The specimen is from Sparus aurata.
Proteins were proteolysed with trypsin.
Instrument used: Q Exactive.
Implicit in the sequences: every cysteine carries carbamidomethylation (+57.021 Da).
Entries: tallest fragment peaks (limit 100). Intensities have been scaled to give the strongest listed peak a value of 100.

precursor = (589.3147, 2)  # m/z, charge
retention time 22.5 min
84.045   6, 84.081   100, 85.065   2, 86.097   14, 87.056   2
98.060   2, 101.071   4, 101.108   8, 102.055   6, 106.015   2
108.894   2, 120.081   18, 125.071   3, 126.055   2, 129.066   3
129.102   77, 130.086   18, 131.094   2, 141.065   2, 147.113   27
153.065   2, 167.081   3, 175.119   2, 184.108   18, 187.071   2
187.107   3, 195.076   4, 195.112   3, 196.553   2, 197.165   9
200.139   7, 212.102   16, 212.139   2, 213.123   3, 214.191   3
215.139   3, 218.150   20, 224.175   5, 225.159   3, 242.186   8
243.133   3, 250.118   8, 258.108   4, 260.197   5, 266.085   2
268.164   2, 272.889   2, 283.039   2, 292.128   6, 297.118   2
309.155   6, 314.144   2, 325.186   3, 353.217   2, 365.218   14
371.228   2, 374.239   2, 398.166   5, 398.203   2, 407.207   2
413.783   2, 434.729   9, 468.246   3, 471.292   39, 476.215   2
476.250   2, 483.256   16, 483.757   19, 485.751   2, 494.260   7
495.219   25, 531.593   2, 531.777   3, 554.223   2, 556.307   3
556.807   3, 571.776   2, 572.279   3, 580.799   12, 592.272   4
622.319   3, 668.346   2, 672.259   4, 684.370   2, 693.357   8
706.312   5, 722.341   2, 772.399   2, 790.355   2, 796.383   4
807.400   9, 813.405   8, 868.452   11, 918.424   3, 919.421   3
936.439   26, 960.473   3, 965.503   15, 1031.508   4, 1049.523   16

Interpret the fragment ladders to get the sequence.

The precursor's neutral mass is 1176.615 Da, given m/z 589.3147 and charge 2+.

Start at 19.018 (water plus a proton) and follow the y series from the C-terminus:
y1 147.113: +128.095 = K
y2 218.150: +71.037 = A
y3 365.218: +147.068 = F
y4 494.260: +129.042 = E
y5 622.319: +128.059 = Q
y6 693.357: +71.038 = A
y7 807.400: +114.043 = N
y8 936.439: +129.039 = E
y9 1049.523: +113.084 = L/I
What remains between the final y ion and the whole peptide (MH+)? 128.10 = K

b ions: N-terminus first, starting mass one proton (1.007):
b2 242.186: +241.179 = maybe K + L/I; order not shown
b3 371.228: +129.042 = E
b5 556.307: +185.079 = maybe A + N, or G + Q; order not shown
b6 684.370: +128.063 = Q
b7 813.405: +129.035 = E
b8 960.473: +147.068 = F
b9 1031.508: +71.035 = A
Taking water and the last b ion from MH+ leaves 128.10 = K

The match is the peptide KLENAQEFAK. Its calculated mass is 1176.614 Da. Caveat: nothing in these steps tells L from I.

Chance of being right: 99%
What each peak is: 147.113 [y1], 218.150 [y2], 365.218 [y3], 494.260 [y4], 622.319 [y5], 693.357 [y6], 807.400 [y7], 936.439 [y8], 1049.523 [y9], 242.186 [b2], 371.228 [b3], 556.307 [b5], 684.370 [b6], 813.405 [b7], 407.207 [b7++], 960.473 [b8], 1031.508 [b9], 129.102 [y1-H2O], 130.086 [y1-NH3], 200.139 [y2-H2O], 476.250 [y4-H2O], 918.424 [y8-H2O], 919.421 [y8-NH3], 224.175 [b2-H2O], 225.159 [b2-NH3], 353.217 [b3-H2O], 468.246 [b4-NH3], 796.383 [b7-NH3], 398.203 [b7-H2O++], 101.108 [a1], 214.191 [a2], 580.799 [prec-NH3++], 314.144 [internal-NAQ], 476.215 [internal-AQEF], 84.045 [E-H2O immonium], 84.081 [K-NH3 immonium], 86.097 [L/I immonium], 87.056 [N immonium], 101.071 [Q immonium], 102.055 [E immonium], 120.081 [F immonium]